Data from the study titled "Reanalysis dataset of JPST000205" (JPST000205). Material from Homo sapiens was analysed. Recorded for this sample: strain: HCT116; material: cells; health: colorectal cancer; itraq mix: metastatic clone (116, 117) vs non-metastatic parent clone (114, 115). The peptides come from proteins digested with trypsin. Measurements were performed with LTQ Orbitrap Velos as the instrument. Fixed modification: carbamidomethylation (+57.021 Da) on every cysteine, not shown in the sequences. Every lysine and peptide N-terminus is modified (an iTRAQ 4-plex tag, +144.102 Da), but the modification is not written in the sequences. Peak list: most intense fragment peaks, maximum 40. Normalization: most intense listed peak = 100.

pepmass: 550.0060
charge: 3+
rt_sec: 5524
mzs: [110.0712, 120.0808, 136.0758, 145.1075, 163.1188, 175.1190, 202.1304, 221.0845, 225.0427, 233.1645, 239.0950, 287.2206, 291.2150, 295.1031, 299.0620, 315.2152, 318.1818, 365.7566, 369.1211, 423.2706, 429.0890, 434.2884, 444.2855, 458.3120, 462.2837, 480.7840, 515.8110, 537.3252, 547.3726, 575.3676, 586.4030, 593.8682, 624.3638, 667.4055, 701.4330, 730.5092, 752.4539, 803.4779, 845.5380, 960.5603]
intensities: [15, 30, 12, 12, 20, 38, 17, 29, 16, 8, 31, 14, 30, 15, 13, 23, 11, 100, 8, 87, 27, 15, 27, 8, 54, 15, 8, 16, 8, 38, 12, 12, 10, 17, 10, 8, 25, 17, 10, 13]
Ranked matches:
#1 GLFIIDDKGILR (secure, 99%)
PTMs: only the fixed ones; Formula: C71[13C]6H130N18[15N]2O19; Theoretical neutral mass: 1646.9963 Da; Mass error: -0.1 ppm; Matched intensity: 63%; Bonds covered: 10 of 11; Measured neutral mass: 1646.996 Da
Peak annotations:
120.0808,immonium F
175.1190,y1
202.1304,b1
287.2206,a2
315.2152,b2
365.7566,y5(2+)
423.2706,y6(2+)
434.2884,a3
458.3120,y4
462.2837,b3
480.7840,y7(2+)
537.3252,y8(2+)
547.3726,a4
575.3676,b4
593.8682,y9(2+)
624.3638,b9(2+)
667.4055,y10(2+)
730.5092,y5
803.4779,b6
845.5380,y6
960.5603,y7